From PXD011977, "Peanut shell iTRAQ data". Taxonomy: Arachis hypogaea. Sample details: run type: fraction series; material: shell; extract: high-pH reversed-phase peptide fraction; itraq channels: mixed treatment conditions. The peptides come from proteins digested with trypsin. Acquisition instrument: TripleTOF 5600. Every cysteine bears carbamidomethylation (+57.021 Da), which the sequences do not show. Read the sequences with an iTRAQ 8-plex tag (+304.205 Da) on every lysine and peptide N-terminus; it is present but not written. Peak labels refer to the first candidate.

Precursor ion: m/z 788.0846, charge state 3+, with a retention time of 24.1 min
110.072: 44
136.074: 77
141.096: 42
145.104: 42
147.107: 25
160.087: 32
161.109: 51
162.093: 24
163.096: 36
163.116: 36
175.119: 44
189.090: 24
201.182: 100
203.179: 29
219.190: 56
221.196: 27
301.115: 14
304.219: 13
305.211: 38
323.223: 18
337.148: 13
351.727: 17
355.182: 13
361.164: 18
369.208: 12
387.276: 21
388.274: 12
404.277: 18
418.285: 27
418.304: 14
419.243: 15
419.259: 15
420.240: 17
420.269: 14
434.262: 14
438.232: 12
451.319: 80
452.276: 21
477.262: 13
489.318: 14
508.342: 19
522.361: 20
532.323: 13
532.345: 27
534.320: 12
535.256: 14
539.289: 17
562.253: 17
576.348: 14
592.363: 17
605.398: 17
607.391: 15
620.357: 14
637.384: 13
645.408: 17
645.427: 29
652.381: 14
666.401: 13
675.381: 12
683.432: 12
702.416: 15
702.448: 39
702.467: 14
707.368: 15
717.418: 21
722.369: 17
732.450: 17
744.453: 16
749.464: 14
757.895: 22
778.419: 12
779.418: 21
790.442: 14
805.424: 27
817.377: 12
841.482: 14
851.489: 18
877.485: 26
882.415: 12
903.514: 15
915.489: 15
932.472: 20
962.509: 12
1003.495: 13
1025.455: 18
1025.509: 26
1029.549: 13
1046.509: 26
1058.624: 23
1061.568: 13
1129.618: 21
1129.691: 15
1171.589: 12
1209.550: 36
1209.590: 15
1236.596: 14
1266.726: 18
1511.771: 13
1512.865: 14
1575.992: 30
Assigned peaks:
y1 +R 175.119
y2++ +K 304.219
y4 +DE 851.489
y10++ 779.418
b1 +D 420.240
b3 +IS 620.357
b5 +NA 805.424
b11 1511.771
a3 592.363
imm. Y 136.074
whole tag 305.211
Suggested sequence: DISNAYEVLSDDEKR (90%)
Modifications: only the fixed ones
Formula: C87[13C]14H164N26[15N]2O36
Calculated mass: 2361.2273 Da
Error: +2.0 ppm
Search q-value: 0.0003
Precursor neutral mass: 2361.232 Da